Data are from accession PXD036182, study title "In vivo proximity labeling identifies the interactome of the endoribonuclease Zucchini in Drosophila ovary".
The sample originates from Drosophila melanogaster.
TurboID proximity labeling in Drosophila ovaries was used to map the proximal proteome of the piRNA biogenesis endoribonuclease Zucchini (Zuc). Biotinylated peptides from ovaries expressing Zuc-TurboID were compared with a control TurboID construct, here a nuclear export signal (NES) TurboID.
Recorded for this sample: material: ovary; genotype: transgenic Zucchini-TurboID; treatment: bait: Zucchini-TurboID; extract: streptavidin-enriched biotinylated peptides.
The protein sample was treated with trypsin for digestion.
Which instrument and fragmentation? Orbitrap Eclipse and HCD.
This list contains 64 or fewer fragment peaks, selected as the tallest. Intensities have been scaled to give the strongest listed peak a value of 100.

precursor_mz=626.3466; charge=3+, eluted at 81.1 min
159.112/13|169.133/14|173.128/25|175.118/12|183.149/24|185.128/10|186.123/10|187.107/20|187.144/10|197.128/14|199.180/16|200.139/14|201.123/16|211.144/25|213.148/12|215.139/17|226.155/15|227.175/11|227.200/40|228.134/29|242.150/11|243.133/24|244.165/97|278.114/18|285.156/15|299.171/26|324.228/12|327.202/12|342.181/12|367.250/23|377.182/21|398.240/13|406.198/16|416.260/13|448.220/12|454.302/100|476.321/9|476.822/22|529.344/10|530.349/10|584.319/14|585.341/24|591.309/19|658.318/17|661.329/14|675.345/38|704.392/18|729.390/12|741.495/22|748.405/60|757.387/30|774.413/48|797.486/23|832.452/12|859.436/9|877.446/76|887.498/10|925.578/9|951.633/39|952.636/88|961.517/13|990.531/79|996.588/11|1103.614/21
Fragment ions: internal-PL-CO 183.149, internal-LL-CO 199.180, a2 200.139, internal-PL 211.144, internal-LE-CO 215.139, y2-H2O 226.155, internal-LL 227.175, b2 228.134, internal-LE 243.133, y2 244.165, internal-YN 278.114, internal-NAV 285.156, b3 299.171, internal-NVL 327.202, internal-MPL 342.181, internal-VYN 377.182, b4 398.240, internal-LEY 406.198, internal-NAVY 448.220, y4 454.302, y5 585.341, b6-NH3 658.318, b6 675.345, y6 748.405, b7-NH3 757.387, b7 774.413, y7-H2O 859.436, y7 877.446, b8 887.498, y8 990.531, y9 1103.614
Match: INAVYNVLLEYMPLPK
Assignment confidence: firm
Formula: C89H141N19O23S
Calculated mass: 1876.0168 Da
Mass error: +0.6 ppm
Share of listed intensity explained: 61%
Backbone bonds with an ion: 11 of 15
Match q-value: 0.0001
Taxon: Drosophila melanogaster
Precursor neutral mass: 1876.018 Da